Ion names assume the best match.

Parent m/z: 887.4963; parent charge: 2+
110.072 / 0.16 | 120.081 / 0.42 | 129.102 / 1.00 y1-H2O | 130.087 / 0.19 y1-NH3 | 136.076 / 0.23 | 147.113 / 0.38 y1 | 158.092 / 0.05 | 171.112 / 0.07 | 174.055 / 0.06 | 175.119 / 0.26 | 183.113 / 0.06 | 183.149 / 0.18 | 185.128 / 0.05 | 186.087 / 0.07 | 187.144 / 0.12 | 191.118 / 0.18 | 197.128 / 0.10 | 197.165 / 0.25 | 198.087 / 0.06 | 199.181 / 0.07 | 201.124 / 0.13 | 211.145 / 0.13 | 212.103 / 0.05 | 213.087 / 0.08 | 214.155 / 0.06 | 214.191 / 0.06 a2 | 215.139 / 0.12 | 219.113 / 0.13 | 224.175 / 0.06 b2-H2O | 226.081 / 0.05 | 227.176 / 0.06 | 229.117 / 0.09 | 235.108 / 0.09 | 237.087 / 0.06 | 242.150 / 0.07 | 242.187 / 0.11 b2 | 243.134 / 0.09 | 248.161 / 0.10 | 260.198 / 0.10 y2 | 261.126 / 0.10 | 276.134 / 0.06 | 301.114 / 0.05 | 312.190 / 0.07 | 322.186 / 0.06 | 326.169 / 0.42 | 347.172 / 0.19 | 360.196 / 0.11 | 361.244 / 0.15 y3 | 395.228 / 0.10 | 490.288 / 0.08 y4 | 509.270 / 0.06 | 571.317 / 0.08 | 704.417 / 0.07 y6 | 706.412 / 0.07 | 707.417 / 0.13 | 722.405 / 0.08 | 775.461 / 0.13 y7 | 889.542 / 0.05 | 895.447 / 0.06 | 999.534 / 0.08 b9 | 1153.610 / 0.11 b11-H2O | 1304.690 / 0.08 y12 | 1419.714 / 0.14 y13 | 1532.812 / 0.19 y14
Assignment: KILDDDSVIATLETLK
Probability correct: 99%
Modified residues: none | Molecular formula: C78H136N18O28 | Calculated monoisotopic mass: 1772.9771 Da | Bond coverage: 9 of 15 | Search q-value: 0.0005 | Neutral mass: 1772.978 Da | Specificity: one end was not made by the enzyme | Residues the ladder does not order: K1-I2, D5-I9, T11-L12

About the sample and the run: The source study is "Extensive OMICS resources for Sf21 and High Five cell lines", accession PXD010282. The study's record names Spodoptera frugiperda and Trichoplusia ni. Sample details: strain: Sf21; material: cells; extract: tryptic peptides, high pH reversed-phase prefractionated; method: MaxQuant Andromeda peak list, HCD FTMS. The peptides result from digestion with trypsin. Note that fragments of known charge are reported as if singly charged.